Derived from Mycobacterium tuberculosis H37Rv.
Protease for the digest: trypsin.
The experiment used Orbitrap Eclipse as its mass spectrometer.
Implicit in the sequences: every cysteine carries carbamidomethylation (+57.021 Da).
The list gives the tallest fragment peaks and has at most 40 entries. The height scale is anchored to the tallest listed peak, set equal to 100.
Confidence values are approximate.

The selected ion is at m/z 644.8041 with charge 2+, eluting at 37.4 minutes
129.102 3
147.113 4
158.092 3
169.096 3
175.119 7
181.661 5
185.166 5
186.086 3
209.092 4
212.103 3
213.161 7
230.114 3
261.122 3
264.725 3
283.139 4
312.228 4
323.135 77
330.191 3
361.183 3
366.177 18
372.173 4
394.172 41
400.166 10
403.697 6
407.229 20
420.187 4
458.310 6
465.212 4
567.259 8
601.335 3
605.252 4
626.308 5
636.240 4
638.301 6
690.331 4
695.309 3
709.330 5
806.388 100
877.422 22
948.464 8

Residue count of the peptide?
Residue count: 12.

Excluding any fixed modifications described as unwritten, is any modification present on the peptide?
None to report.

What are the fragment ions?
147.113 y1 +K; 407.229 y3 +PY; 567.259 y4 +C; 638.301 y5 +A; 709.330 y6 +A; 806.388 y7 +P; 403.697 y7 2+; 877.422 y8 +A; 948.464 y9 +A; 129.102 y1-H2O; 209.092 b2-H2O; 323.135 b3-H2O; 394.172 b4-H2O; 465.212 b5-H2O; 158.092 int(NA-CO); 169.096 int(AP); 186.086 int(NA); 212.103 int(PN); 261.122 int(PY); 283.139 int(PNA); 400.166 int(PAAC)

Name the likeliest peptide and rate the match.
EPNAAPAACPYK
P(correct): 0.99
Other candidates: none

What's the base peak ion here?
Assignment for m/z 806.388: y7, i.e. the last 7 residues (PAACPYK), charge 1+.

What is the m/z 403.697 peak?
The m/z 403.697 peak is y7 2+, meaning the last 7 residues (PAACPYK), charge 2+.